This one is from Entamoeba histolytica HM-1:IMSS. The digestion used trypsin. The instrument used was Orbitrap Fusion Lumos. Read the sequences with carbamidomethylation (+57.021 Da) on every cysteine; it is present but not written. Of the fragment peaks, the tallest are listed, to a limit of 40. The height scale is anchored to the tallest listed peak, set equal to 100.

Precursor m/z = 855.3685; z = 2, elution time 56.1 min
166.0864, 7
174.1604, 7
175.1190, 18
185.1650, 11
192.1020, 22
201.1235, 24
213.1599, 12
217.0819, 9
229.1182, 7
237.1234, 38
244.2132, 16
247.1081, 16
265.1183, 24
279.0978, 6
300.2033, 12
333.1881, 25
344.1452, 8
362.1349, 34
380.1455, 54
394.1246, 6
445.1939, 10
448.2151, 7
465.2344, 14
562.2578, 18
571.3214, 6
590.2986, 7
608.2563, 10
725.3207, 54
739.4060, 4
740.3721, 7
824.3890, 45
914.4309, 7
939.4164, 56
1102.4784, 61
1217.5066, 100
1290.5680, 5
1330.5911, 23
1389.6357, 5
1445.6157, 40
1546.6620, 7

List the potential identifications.
YTDIDYDVYNDASR
Conf.: high

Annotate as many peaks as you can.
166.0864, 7 ?
174.1604, 7 ?
175.1190, 18 y1
185.1650, 11 ?
192.1020, 22 ?
201.1235, 24 DI-CO internal
213.1599, 12 ?
217.0819, 9 TD internal
229.1182, 7 DI internal
237.1234, 38 a2
244.2132, 16 ?
247.1081, 16 b2-H2O
265.1183, 24 b2
279.0978, 6 DY internal
300.2033, 12 ?
333.1881, 25 y3
344.1452, 8 DID internal
362.1349, 34 b3-H2O
380.1455, 54 b3
394.1246, 6 DYD internal
445.1939, 10 TDID internal
448.2151, 7 y4
465.2344, 14 ?
562.2578, 18 y5
571.3214, 6 ?
590.2986, 7 ?
608.2563, 10 b5
725.3207, 54 y6
739.4060, 4 ?
740.3721, 7 ?
824.3890, 45 y7
914.4309, 7 ?
939.4164, 56 y8
1102.4784, 61 y9
1217.5066, 100 y10
1290.5680, 5 ?
1330.5911, 23 y11
1389.6357, 5 ?
1445.6157, 40 y12
1546.6620, 7 y13

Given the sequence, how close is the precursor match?
Since the calculated m/z is 855.3681, the error works out to +0.5 ppm.